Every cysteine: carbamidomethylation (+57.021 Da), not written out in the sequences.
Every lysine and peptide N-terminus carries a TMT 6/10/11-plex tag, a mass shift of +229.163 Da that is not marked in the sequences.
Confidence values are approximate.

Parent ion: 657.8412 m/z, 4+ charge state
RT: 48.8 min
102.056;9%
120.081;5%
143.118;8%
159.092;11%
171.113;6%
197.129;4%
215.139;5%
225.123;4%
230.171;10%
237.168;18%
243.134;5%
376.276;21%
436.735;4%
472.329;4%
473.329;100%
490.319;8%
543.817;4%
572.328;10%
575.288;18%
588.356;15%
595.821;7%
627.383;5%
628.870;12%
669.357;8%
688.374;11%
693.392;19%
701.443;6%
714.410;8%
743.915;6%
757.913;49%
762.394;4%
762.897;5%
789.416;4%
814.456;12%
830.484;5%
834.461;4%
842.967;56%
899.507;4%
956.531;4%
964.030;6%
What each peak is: immonium E at 102.06, immonium F at 120.08, immonium W at 159.09, whole tag at 230.17, y1 at 376.28, y2 at 490.32, b3 at 575.29, y8++ at 595.82, y3 at 627.38, y9++ at 669.36, b4 at 688.37, y4 at 714.41, y10++ at 762.39, y10++ M+1 at 762.90, b5 at 789.42, y6 at 956.53
ID: SEEITTGSAWFSFLESHNK
Chance of being right: 99%
Formula: C113[13C]8H180N26[15N]2O37
Error: +3.2 ppm
Intensity explained: 27%
Bonds covered: 11 of 18
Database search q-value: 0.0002
Source protein: Astrocytic phosphoprotein PEA-15 (Pea15, Q5U318)
Species: Rattus norvegicus

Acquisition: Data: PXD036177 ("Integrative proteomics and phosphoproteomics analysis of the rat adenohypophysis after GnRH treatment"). The sample under study is from Rattus norvegicus. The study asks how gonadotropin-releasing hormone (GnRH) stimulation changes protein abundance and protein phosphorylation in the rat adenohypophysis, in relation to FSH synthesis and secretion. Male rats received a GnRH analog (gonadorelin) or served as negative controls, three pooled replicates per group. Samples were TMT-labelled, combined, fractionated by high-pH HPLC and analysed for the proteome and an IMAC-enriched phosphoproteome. Sample details: material: adenohypophysis; multiplexed conditions: negative control and GnRH (gonadorelin) treated. Proteolysis: trypsin. Which instrument and fragmentation? Q Exactive HF and HCD.